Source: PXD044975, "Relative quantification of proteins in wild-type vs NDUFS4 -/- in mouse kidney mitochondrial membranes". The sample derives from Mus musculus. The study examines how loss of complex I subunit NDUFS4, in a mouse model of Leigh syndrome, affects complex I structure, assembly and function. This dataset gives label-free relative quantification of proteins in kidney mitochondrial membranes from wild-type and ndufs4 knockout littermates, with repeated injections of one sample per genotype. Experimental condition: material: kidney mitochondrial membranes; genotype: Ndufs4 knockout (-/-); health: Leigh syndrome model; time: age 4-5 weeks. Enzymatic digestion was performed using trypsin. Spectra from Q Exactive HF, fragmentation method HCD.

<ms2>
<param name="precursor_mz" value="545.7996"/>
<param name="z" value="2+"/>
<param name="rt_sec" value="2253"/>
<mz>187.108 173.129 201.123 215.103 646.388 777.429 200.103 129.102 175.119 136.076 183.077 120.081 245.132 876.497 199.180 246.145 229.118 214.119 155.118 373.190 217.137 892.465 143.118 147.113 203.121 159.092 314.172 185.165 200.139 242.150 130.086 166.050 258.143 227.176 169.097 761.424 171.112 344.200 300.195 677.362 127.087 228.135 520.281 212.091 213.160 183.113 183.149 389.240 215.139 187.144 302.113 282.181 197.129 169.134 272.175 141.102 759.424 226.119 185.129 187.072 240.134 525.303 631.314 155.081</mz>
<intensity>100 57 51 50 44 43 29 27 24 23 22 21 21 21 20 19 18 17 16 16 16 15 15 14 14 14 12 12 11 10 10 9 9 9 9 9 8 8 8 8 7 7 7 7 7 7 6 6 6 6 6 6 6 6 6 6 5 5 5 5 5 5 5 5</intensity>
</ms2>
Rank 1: DVVMGTLTVR
Match probability: 70%
Ions assigned:
m/z 175.119: y1
m/z 646.388: y6
m/z 777.429: y7
m/z 876.497: y8
m/z 215.103: b2
m/z 314.172: b3
m/z 759.424: y7-18
m/z 187.108: a2